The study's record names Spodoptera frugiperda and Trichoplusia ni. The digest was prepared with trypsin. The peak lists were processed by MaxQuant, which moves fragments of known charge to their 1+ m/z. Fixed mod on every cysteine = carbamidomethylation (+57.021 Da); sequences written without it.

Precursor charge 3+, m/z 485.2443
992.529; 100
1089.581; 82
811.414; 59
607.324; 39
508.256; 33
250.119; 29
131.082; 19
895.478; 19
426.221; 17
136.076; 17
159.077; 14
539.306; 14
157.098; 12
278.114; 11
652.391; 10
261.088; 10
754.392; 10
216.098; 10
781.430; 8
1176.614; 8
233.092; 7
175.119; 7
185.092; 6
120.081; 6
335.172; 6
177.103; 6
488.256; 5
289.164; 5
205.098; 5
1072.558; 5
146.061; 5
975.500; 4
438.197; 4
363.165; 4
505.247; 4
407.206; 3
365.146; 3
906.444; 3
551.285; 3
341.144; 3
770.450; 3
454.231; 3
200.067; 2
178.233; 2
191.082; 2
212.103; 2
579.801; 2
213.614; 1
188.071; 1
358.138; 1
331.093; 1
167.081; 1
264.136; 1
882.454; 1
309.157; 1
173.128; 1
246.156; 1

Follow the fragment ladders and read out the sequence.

The precursor ion at m/z 485.2443 carries charge 3+, so its neutral mass is 1452.711 Da.

From a start of water plus a proton (19.018), the y ions read from the C-terminal end:
y1 175.119: +156.101 = R
y2 289.164: +114.045 = N
y3 426.221: +137.057 = H
y4 539.306: +113.085 = L/I
y5 652.391: +113.085 = L/I
y6 781.430: +129.039 = E
y7 895.478: +114.048 = N
y8 992.529: +97.051 = P
y9 1089.581: +97.052 = P
y10 1176.614: +87.033 = S
Remainder from the last y ion to MH+: 277.10 = a gap, perhaps N + Y

For the b series, read from the N-terminus and start from a proton (1.007):
b2 278.114: +277.107 = a gap, perhaps N + Y
b3 365.146: +87.032 = S

These singly charged ions give only part of the sequence: [gap 277.107]SPPNELLHNR. L = Leu or Ile.

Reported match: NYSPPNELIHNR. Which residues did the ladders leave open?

The gap of 277.107 is NY, calculated 277.106.
Peptide mass: 1452.711 Da (calculated).

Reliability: high
Matched peaks:
mz,ion
992.529,y8
1089.581,y9
250.119,a2
895.478,y7
426.221,y3
136.076,imm. Y
539.306,y4
157.098,internal SP-CO
278.114,b2
652.391,y5
261.088,b2-NH3
781.430,y6
1176.614,y10
175.119,y1
185.092,internal SP
488.256,y8-NH3 2+
289.164,y2
1072.558,y9-NH3
975.500,y8-NH3
438.197,internal PPNE
365.146,b3
551.285,internal PPNEL
341.144,internal PNE
454.231,internal PNEL
212.103,internal PN
579.801,y10-H2O 2+
213.614,y3 2+
167.081,internal SP-H2O
309.157,internal PPN